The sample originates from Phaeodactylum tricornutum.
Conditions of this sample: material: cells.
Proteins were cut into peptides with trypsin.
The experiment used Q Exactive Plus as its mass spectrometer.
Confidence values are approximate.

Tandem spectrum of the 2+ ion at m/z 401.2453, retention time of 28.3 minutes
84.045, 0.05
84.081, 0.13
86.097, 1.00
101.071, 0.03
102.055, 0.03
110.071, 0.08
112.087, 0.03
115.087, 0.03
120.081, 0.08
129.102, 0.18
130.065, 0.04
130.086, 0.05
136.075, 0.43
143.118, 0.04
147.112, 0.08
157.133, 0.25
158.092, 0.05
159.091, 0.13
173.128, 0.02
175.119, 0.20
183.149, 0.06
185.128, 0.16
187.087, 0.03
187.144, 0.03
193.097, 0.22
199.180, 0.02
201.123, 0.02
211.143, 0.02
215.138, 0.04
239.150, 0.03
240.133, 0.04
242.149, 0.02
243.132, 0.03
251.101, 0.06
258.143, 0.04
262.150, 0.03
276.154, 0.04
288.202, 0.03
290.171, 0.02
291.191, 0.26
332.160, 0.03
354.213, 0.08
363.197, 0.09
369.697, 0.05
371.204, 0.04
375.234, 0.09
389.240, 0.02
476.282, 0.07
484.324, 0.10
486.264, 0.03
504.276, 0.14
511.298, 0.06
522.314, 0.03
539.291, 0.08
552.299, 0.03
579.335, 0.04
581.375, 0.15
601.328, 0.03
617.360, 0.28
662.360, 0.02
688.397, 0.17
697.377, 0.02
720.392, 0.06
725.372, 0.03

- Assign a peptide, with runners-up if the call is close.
  LALETVR
ID confidence: 0.98

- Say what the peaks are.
  84.045 Imm-E-H2O
86.097 Imm-L/I
102.055 Imm-E
112.087 Imm-R-NH3
157.133 a(2)
158.092 y(1)-NH3
173.128 internal TV-CO
175.119 y(1)
185.128 b(2)
201.123 internal TV
215.138 internal LE-CO
243.132 internal LE
375.234 y(3)
486.264 y(4)-H2O
504.276 y(4)
617.360 y(5)
688.397 y(6)
Likely also present: VRDPAWLTSR [z=3] - y(2) 262.150, y(3) 363.197, b(3) 371.204, y(4) 476.282, b(5) 539.291, y(5) 662.360, b(6) 725.372